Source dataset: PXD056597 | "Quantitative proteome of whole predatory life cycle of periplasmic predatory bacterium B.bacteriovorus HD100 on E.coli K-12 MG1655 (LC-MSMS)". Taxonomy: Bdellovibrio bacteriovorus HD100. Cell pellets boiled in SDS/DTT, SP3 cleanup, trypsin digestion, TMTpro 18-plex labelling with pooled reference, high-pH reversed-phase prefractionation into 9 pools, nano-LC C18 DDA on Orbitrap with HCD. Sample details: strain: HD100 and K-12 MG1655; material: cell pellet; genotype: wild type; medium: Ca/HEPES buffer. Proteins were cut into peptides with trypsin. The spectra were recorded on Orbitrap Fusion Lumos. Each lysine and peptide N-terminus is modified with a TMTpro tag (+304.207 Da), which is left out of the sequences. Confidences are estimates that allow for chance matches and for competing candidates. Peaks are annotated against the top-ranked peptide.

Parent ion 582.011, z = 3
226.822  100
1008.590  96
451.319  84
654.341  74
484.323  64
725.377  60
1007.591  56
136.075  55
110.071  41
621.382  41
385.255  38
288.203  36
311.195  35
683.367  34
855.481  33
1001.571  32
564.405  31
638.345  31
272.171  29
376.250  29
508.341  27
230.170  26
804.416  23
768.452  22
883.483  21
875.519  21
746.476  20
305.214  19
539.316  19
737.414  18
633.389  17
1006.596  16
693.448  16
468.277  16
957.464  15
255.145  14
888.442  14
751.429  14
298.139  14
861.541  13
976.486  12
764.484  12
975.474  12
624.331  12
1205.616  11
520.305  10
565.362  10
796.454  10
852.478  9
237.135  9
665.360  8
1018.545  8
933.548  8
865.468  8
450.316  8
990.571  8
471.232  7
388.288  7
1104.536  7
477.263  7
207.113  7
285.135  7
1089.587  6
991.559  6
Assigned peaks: Y immonium = 136.08, internal PAE = 298.14, tag ion = 305.21, y1 = 451.32, b1 = 468.28, y2 = 564.41, b3-H2O = 665.36, b3 = 683.37, y3 = 693.45, y4-H2O = 746.48, y4 = 764.48, b4 = 796.45, y5 = 861.54, b5-H2O = 865.47, b5 = 883.48
Match: YNTLSPAELK
Confidence in the match: 99%
Modified residues: only the fixed ones | Molecular formula: C67[13C]14H132N14[15N]4O23 | Matched intensity: 23% | Bond coverage: 8 of 9 | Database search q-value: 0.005
Probably mixed in: AYDAYSFHVLPR, 3+, precursor 581.64. Ions: y2 = 272.17, y3 = 385.26, y4 = 484.32, b2 = 539.32, y5 = 621.38, b3 = 654.34, b4 = 725.38, y6 = 768.45, y7 = 855.48, b5 = 888.44, b6 = 975.47, y8 = 1018.55, y9 = 1089.59